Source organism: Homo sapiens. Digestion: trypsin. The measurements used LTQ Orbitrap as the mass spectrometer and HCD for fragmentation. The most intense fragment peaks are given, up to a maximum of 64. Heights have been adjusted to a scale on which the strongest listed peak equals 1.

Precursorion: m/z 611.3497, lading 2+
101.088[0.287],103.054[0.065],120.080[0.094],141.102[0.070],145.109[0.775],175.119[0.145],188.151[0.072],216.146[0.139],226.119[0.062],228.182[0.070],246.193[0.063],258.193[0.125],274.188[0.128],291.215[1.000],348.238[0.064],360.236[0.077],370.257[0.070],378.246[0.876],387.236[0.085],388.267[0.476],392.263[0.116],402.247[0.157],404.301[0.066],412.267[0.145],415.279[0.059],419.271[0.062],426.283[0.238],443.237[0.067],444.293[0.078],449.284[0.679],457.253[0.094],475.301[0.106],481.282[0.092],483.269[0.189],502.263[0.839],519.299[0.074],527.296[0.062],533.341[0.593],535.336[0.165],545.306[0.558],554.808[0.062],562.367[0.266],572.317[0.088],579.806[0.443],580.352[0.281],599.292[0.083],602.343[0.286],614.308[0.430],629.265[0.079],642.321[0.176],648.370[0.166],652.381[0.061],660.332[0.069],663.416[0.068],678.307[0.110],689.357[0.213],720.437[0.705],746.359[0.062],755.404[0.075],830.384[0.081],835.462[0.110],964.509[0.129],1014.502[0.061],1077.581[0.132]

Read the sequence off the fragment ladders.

With a charge of 2+, the precursor at m/z 611.3497 amounts to 1220.685 Da as a neutral molecule.

The y series goes from the C-terminus, and its starting value is water plus a proton (19.018):
y1 291.215: +272.197 = K(+144.10)
y2 378.246: +87.031 = S
y3 449.284: +71.038 = A
y4 562.367: +113.083 = L/I
y5 663.416: +101.049 = T
y6 720.437: +57.021 = G
y7 835.462: +115.025 = D
y8 964.509: +129.047 = E
From the last y ion to the whole peptide (MH+): 257.18 = L/I with the terminal +144.10

b ions read from the N-terminal end; the starting point is a proton (1.007):
b1 258.193: +257.186 = L/I with the terminal +144.10
b2 387.236: +129.043 = E
b3 502.263: +115.027 = D
b5 660.332: +158.069 = a gap that fits A + S, or G + T (order open)

The sequence assigned to this spectrum is [+144.1021]-IEDGTLASK[+144.1021], and its computed mass is 1220.686 Da. The masses do not tell L from I, so that choice is not read from the ladders.

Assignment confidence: 0.99
Ions assigned: 145.109 is cleaved tag | 258.193 is b1 | 274.188 is y1-NH3 | 291.215 is y1 | 360.236 is y2-H2O | 378.246 is y2 | 387.236 is b2 | 449.284 is y3 | 502.263 is b3 | 562.367 is y4 | 602.343 is p-H2O^2 | 642.321 is b5-H2O | 660.332 is b5 | 663.416 is y5 | 720.437 is y6 | 755.404 is b6-H2O | 835.462 is y7 | 964.509 is y8